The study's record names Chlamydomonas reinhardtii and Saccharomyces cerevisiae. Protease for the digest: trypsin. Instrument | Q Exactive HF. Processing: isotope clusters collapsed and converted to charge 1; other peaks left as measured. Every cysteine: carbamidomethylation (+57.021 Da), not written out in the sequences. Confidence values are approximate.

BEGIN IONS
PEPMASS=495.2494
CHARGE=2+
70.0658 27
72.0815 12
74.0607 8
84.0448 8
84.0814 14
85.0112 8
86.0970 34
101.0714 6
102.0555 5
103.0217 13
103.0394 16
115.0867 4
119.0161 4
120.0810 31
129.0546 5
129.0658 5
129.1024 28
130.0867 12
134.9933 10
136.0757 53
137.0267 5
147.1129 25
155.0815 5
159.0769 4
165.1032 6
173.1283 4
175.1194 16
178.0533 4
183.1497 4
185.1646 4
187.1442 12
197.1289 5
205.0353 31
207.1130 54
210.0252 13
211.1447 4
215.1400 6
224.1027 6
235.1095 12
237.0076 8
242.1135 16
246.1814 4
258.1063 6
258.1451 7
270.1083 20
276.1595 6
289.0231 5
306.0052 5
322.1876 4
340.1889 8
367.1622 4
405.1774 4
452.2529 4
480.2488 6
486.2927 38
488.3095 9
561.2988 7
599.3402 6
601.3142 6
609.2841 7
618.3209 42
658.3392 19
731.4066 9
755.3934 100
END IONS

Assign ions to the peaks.
147.1129 y(1) | 276.1595 y(2) | 486.2927 y(4) | 601.3142 y(5) | 658.3392 y(6) | 755.3934 y(7) | 235.1095 b(2) | 129.1024 y(1)-18 | 130.0867 y(1)-17 | 258.1451 y(2)-18 | 207.1130 a(2) | 155.0815 int PG | 183.1497 int PI-28 | 211.1447 int PI | 270.1083 int PGD | 340.1889 int PIE | 367.1622 int PGDP | 480.2488 int PGDPI | 609.2841 int PGDPIE | 70.0658 imm. P | 84.0448 imm. E-18 | 84.0814 imm. K-17 | 86.0970 imm. L/I | 102.0555 imm. E | 136.0757 imm. Y

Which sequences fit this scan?
YAPGDPIEK
Reliability: 0.99

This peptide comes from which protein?
RNA cytidine acetyltransferase (KRE33, P53914, Saccharomyces cerevisiae), residues 476 to 484.

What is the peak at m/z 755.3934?
m/z 755.3934 represents y(7), namely the last 7 residues (PGDPIEK), charge 1+.

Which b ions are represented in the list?
b2.